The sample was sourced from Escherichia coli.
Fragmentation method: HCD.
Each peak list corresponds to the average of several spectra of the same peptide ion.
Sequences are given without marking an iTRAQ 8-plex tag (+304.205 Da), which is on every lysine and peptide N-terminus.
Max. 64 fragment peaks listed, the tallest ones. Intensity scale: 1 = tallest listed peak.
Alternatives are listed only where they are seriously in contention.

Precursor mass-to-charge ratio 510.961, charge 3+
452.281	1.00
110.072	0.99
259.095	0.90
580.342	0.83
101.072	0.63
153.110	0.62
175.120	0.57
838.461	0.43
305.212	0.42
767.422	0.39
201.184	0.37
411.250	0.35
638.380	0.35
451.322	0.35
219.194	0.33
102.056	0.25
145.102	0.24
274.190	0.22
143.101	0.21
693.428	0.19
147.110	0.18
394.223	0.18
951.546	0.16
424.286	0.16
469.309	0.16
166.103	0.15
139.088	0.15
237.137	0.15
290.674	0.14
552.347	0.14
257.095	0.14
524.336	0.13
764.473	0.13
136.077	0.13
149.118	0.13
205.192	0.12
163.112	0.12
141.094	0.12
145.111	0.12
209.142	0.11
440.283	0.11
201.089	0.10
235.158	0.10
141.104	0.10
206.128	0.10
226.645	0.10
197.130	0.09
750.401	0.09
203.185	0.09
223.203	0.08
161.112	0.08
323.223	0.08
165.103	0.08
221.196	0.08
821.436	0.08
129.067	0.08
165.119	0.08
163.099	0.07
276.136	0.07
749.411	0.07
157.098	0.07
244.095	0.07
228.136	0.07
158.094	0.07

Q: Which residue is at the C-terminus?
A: R (arginine).

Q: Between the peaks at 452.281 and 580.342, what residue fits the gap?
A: The interval measures 128.061 and matches glutamine (Q), residue mass 128.059.

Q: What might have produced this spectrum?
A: FQLAENIHVR
Chance of being right: 99%

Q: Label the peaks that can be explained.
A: 101.072 imm Q | 102.056 imm E | 110.072 imm H | 158.094 y1-17 | 175.120 y1 | 201.089 internal AE | 206.128 y3^2+ | 209.142 internal HV-28 | 228.136 internal NI | 237.137 internal HV | 244.095 internal EN | 274.190 y2 | 305.212 cleaved tag | 394.223 y3-17 | 411.250 y3 | 424.286 a1 | 452.281 b1 | 524.336 y4 | 552.347 a2 | 580.342 b2 | 638.380 y5 | 693.428 b3 | 749.411 y6-18 | 750.401 y6-17 | 764.473 b4 | 767.422 y6 | 821.436 y7-17 | 838.461 y7 | 951.546 y8

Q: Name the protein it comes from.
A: Small heat shock protein IbpA (ibpA, P0C054), residues 99 to 108.